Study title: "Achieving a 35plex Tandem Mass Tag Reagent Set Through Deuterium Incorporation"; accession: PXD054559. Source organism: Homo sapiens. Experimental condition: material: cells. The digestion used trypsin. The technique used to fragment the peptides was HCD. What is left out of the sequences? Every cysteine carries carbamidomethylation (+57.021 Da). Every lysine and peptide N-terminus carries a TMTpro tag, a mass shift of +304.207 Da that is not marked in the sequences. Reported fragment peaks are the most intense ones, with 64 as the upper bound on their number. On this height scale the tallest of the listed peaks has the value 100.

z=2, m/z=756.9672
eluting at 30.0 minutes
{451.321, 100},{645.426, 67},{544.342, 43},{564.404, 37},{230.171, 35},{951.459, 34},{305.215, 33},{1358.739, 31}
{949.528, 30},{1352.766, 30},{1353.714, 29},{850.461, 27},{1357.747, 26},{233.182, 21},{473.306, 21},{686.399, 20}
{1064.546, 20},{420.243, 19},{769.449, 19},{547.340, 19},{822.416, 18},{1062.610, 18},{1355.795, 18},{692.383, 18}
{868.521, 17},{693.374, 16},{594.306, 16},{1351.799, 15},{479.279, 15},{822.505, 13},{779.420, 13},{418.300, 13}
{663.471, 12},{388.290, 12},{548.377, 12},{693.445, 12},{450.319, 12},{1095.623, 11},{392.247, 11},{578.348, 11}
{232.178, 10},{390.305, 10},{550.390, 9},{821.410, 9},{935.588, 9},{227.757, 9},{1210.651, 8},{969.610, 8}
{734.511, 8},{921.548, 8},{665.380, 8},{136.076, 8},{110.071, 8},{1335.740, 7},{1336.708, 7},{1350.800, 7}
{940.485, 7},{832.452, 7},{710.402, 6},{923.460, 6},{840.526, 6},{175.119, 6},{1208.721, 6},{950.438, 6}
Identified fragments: 451.32 [y1 +K] | 564.40 [y2 +L] | 663.47 [y3 +V] | 734.51 [y4 +A] | 935.59 [y6 +NS] | 392.25 [b1 +S] | 479.28 [b2 +S] | 578.35 [b3 +V] | 779.42 [b5 +NS] | 850.46 [b6 +A] | 949.53 [b7 +V] | 1062.61 [b8 +L] | 832.45 [b6-H2O] | 305.22 [tag ion]
Peptide: SSVNSAVLK
Confidence: very strong
Also possible: -
Chemical formula: C54[13C]14H119N13[15N]4O20 | Theoretical neutral mass: 1511.9168 Da | Mass error: +2.0 ppm | Explained intensity: 29% | Backbone bonds with an ion: 7 of 8 | Species: Homo sapiens | Observed mass: 1511.920 Da